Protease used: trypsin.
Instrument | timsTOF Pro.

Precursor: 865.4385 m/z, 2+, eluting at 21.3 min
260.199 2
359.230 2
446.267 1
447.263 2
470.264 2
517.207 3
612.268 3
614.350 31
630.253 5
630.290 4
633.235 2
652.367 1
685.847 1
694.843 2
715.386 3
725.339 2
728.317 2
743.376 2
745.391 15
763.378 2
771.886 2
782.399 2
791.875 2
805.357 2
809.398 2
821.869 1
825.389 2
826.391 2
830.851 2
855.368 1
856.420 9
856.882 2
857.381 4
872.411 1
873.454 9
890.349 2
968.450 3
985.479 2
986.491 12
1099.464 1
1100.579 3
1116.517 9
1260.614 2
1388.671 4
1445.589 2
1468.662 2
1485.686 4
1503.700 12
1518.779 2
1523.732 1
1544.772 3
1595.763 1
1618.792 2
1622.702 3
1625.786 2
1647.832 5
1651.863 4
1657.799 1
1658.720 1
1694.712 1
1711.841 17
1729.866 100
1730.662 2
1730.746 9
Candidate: IIDQC(+57.02)LNQMPAGEIK
P(correct): 99%
Lower-ranked matches: none
Calculated monoisotopic mass: 1728.8539 Da; Intensity explained: 65%; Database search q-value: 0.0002; Observed mass: 1728.862 Da
Peak identities: 260.199 (y2); 446.267 (y4); 470.264 (b4); 517.207 (internal IDQC(+57.02)); 614.350 (y6); 630.290 (b5); 694.843 (y12++); 715.386 (a6); 743.376 (b6); 745.391 (y7); 856.420 (precursor-H2O++); 873.454 (y8); 968.450 (b8-NH3); 985.479 (b8); 1100.579 (y10); 1116.517 (b9); 1260.614 (y11); 1388.671 (y12); 1485.686 (y13-H2O); 1503.700 (y13); 1729.866 (precursor)